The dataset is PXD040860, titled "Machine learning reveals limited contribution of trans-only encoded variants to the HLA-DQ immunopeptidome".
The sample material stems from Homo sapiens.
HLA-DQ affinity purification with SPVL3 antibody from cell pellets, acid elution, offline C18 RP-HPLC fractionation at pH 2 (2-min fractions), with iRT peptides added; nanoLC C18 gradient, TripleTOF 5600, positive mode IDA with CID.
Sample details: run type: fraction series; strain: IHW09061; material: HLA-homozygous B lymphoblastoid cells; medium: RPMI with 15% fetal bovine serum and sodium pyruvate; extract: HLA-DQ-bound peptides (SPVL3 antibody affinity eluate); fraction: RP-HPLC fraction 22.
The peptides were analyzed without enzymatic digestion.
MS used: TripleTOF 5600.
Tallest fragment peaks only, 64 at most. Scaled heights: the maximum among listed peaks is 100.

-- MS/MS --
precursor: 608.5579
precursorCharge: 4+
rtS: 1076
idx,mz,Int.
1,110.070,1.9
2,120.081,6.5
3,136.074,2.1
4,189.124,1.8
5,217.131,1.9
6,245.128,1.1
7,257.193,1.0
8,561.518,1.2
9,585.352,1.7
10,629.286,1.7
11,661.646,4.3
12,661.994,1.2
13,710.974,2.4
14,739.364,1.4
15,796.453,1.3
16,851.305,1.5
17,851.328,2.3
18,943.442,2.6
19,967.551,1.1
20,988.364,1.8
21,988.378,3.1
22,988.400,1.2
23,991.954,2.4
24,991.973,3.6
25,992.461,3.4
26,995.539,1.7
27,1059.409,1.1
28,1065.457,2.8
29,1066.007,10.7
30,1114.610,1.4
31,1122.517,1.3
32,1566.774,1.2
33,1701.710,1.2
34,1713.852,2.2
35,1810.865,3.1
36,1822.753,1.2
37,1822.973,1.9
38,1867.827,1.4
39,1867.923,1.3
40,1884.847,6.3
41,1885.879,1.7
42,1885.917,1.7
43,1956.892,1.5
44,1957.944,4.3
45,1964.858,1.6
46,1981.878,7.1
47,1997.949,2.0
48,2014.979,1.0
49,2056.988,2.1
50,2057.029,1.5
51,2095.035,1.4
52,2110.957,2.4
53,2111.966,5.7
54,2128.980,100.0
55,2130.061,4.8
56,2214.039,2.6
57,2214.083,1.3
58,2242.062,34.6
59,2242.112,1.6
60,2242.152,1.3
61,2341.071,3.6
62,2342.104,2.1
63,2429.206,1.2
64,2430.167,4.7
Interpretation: FPALRPGGFQAHYRDEDGDLVA (90%)
Molecular formula: C109H159N31O33
Monoisotopic mass: 2430.1717 Da
Intensity explained: 15%
Cleavages seen: 9 of 21
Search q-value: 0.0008
Protein match: Sequestosome-1 (SQSTM1, Q13501)
Protein positions: 55-76
Protein's organism: Homo sapiens
Order not shown by the fragments: F1-P2, A3-R5, P6-G8, F9-D15, E16-D17
Annotation: 110.070: imm. H | 120.081: imm. F | 136.074: imm. Y | 189.124: y2 | 217.131: a2 | 245.128: b2 | 585.352: b5 | 796.453: b8 | 1065.457: b19(2+) | 1713.852: b15 | 1957.944: b17 | 1997.949: b18-NH3 | 2014.979: b18 | 2111.966: b19-H2O | 2130.061: b19 | 2342.104: b21